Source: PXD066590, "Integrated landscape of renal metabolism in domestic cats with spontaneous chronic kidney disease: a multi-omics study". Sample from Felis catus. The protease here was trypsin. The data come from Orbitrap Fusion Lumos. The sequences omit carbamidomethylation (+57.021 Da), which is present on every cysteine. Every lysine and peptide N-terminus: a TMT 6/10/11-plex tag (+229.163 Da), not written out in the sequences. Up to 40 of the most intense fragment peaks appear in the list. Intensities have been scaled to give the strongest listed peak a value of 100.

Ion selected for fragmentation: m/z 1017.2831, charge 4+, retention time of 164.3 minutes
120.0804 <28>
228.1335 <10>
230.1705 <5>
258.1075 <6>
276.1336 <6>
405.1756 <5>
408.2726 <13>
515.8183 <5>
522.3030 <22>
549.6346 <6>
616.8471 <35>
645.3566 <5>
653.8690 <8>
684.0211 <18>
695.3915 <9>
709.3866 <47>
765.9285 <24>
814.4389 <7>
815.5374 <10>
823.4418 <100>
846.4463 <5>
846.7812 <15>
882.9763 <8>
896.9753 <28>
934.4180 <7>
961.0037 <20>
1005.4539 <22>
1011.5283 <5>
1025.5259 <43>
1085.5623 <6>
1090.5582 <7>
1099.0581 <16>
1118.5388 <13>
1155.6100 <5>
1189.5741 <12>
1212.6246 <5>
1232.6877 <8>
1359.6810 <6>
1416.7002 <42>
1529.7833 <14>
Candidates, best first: {"KLDTNSDGQLDFQEFLNLIGGLAIACHDSFLR": "very high"}
Error: -0.1 ppm
Intensity explained: 87%
Cleavages seen: 21 of 31
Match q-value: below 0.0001
Species: Felis catus
Assignments: 823.4418: b11(2+); 709.3866: b9(2+); 1025.5259: b14(2+); 1416.7002: y13; 616.8471: b7(2+); 896.9753: b12(2+); 120.0804: imm. F; 765.9285: b10(2+); 1005.4539: y8; 522.3030: y4; 961.0037: b13(2+); 1099.0581: b15(2+); 1529.7833: y14; 408.2726: b3(2+); 1118.5388: y9; 1189.5741: y10; 228.1335: internal LN; 815.5374: b3; 1232.6877: b7; 814.4389: b11-18(2+); 934.4180: y7; 1359.6810: y12; 276.1336: internal FQ; 258.1075: internal QE; 1212.6246: b17(2+); 515.8183: b5(2+); 405.1756: internal FQE; 645.3566: b8(2+); 230.1705: cleaved tag; 1155.6100: b16(2+)